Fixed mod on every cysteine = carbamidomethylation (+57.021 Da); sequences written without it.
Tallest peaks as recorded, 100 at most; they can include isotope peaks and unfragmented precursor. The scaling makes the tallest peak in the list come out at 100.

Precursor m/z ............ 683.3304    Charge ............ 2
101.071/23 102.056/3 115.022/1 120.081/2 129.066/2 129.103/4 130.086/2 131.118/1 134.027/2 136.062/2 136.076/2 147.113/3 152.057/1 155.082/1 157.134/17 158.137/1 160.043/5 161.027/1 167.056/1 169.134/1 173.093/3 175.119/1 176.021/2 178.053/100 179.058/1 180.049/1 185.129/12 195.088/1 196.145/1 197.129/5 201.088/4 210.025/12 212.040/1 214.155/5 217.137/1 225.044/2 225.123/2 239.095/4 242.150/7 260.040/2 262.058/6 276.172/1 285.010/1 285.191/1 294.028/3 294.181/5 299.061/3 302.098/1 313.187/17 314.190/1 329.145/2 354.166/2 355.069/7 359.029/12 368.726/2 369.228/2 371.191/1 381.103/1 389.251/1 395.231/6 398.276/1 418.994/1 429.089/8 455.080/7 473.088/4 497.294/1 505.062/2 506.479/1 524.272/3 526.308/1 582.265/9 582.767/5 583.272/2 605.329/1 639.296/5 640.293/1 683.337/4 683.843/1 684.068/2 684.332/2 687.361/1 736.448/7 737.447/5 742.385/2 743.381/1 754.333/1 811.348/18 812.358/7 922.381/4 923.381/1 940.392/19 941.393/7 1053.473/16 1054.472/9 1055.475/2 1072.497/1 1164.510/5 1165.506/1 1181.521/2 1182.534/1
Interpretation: ALQIEGDDETFK, probability 99%
Modified residues: none; Elemental formula: C59H92N14O23; Error: +0.2 ppm; Backbone bonds with an ion: 10 of 11; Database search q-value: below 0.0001; Protein: Protein GrpE (grpE, P63191); Position in protein: 120-131; Precursor neutral mass: 1364.646 Da; Order not fixed by the main ion series: A1-L2
Fragment assignments: immonium Q (101.071); immonium E (102.056); immonium F (120.081); y1-18 (129.103); y1-17 (130.086); y1 (147.113); a2 (157.134); a2 13C (158.137); b2 (185.129); y2-18 (276.172); a3 (285.191); y2 (294.181); int(EGD) (302.098); b3 (313.187); b3 13C (314.190); int(QIE) (371.191); y3 (395.231); y4 (524.272); y10-18^2+ (582.265); y10-18^2+ 13C (582.767); y10-18^2+ 13C2 (583.272); y5 (639.296); y5 13C (640.293); y6 (754.333); y7 (811.348); y7 13C (812.358); y8-18 (922.381); y8-18 13C (923.381); y8 (940.392); y8 13C (941.393); y9 (1053.473); y9 13C (1054.472); y9 13C2 (1055.475); y10-17 (1164.510); y10-17 13C (1165.506)

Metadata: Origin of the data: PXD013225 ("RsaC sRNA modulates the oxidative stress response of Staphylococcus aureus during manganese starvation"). Origin (species): Staphylococcus aureus. Sample conditions: material: cytoplasmic proteins; method: label-free nanoLC-MS/MS. Enzymatic digestion was performed using trypsin.